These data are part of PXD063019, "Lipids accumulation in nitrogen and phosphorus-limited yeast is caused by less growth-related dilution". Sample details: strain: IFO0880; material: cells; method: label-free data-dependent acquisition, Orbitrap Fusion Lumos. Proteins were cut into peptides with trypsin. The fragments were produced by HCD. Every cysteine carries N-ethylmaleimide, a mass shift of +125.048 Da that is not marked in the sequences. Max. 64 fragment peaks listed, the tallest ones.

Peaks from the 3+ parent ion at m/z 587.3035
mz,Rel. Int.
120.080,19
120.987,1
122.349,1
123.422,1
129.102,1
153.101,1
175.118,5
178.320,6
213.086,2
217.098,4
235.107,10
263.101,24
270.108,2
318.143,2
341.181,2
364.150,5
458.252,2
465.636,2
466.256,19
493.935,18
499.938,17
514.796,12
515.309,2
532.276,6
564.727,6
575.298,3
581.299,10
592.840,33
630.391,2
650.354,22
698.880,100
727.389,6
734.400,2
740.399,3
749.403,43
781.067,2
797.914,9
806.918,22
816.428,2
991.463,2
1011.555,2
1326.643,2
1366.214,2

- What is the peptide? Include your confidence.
  FDTPDGVIVGEEGIRR
Estimated confidence: 99%
Close rivals: n/a

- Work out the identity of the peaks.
  m/z 120.080: imm F
m/z 175.118: y1
m/z 213.086: int PD
m/z 235.107: a2
m/z 263.101: b2
m/z 270.108: int PDG
m/z 364.150: b3
m/z 458.252: y8^2
m/z 466.256: y13^3
m/z 499.938: y14^3
m/z 514.796: y9^2
m/z 581.299: prec-H2O^3
m/z 592.840: y11^2
m/z 650.354: y12^2
m/z 698.880: y13^2
m/z 740.399: y14-H2O^2
m/z 749.403: y14^2
m/z 797.914: y15-H2O^2
m/z 806.918: y15^2
m/z 816.428: y7
m/z 1011.555: y9-NH3